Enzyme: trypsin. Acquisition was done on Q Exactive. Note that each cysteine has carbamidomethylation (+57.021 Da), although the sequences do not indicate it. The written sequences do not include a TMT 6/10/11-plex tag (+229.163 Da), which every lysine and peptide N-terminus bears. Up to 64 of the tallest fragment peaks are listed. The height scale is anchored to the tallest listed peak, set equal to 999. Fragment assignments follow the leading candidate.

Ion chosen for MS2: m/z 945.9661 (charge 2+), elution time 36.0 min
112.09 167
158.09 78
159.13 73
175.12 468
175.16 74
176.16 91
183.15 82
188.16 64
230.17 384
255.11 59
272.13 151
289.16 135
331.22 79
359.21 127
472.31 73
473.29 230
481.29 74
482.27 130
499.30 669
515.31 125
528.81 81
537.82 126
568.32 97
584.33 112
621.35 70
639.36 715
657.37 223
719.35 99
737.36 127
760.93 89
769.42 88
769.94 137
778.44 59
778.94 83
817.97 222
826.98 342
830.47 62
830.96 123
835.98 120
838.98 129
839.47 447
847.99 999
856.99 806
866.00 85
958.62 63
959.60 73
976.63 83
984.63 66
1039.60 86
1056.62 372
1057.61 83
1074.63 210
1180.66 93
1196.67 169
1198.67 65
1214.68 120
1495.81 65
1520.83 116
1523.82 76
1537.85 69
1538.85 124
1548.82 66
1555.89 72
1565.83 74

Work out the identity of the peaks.
175.12	y_1
289.16	y_2
499.30	y_4
359.21	b_1
515.31	b_2
158.09	y_1-17
272.13	y_2-17
481.29	y_4-18
482.27	y_4-17
568.32	y_5-98
639.36	y_6-98
584.33	b_3-98
1056.62	b_5-98
528.81	b_5-98^2+
331.22	a_1
112.09	imm. R-17
230.17	whole tag

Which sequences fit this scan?
ERS(+79.97)KDAS(+79.97)PINR - secure

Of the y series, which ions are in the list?
y1, y2 and y4.

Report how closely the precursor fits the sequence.
m/z (calc) = 945.9656; error = +0.5 ppm.